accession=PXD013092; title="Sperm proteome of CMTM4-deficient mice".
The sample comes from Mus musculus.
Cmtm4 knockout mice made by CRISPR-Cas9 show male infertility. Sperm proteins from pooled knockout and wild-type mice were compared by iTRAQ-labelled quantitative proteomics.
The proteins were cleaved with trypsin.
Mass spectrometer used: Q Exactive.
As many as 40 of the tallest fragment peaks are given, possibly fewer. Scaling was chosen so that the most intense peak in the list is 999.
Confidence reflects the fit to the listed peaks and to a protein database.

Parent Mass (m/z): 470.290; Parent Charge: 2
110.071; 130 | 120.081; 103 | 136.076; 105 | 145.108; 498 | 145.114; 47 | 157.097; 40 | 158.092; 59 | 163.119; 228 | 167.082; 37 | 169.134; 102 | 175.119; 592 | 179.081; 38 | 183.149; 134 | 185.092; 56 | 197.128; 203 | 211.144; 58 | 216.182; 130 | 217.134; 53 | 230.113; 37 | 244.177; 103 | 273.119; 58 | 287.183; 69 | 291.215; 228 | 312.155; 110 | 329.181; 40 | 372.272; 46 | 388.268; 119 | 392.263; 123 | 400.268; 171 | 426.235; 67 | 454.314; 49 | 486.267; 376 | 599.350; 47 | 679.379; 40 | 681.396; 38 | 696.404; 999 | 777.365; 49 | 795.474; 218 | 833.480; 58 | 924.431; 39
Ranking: {"[iTRAQ4plex]-VPIPVDR": "98%"}
Modified residues: an iTRAQ 4-plex tag on the N-terminus
Intensity explained: 62%
Bonds covered: 4 of 6
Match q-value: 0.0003
Protein: Glycerol-3-phosphate dehydrogenase, mitochondrial (Gpd2, Q64521)
Protein's organism: Mus musculus
Observed mass: 938.565 Da
Order not fixed by the main ion series: P4-D6
Annotation: cleaved tag 145.108, y1-NH3 158.092, internal-PV-CO 169.134, y1 175.119, internal-PI-CO 183.149, internal-PV 197.128, internal-PI 211.144, a1 216.182, b1 244.177, y2-NH3 273.119, internal-PVD 312.155, b3 454.314, y4 486.267, y5 599.350, y6-NH3 679.379, y6 696.404